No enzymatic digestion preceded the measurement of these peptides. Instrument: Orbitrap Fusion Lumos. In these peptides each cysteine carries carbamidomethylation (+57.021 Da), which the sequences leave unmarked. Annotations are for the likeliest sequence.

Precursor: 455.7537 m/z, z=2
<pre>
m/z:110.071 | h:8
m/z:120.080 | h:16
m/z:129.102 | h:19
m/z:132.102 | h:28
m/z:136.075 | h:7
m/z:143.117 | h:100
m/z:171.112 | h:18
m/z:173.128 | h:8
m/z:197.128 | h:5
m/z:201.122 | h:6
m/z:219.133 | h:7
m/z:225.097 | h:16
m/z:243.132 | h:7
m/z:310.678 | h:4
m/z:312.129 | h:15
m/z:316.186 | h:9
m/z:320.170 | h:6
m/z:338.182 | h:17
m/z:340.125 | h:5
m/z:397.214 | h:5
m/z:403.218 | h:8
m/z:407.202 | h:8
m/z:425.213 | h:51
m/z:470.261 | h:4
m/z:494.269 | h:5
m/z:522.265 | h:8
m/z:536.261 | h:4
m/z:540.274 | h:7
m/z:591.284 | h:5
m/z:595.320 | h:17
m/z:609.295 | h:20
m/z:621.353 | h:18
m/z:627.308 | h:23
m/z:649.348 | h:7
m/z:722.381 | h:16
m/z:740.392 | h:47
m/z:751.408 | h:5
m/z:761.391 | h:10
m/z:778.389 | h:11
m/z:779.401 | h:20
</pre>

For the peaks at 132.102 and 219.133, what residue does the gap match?
A difference of 87.031 is observed; it matches serine (S), residue mass 87.032.

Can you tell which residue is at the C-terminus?
Leucine or isoleucine (L/I).

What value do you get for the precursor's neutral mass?
That works out to 909.493 Da: (m/z − 1.00728) × 2.

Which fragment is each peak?
a2+ = 143.12, int LSHS = 425.21, y7+ = 740.39, y1+ = 132.10, y6+ = 627.31, y6-H2O+ = 609.30, b8+ = 779.40, b2+ = 171.11, b6+ = 595.32, int LSH = 338.18, int SH = 225.10, y7-H2O+ = 722.38, int SHS = 312.13, b8-H2O+ = 761.39, y3+ = 316.19, imm(H) = 110.07, y5-H2O+ = 522.27, y4+ = 403.22, y5+ = 540.27, y2+ = 219.13, int LSH-H2O = 320.17, y2-H2O+ = 201.12, a8+ = 751.41

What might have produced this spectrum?
GILSHSPSL 0.99

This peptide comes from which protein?
NAD-capped RNA hydrolase NUDT12 (NUDT12, Q9BQG2, Homo sapiens), residues 30 to 38.

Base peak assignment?
The identity of the m/z 143.117 peak is a2+: the first 2 residues (GI), charge 1+, minus CO.

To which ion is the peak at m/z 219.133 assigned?
At m/z 219.133: y2+, corresponding to the last 2 residues (SL), charge 1+.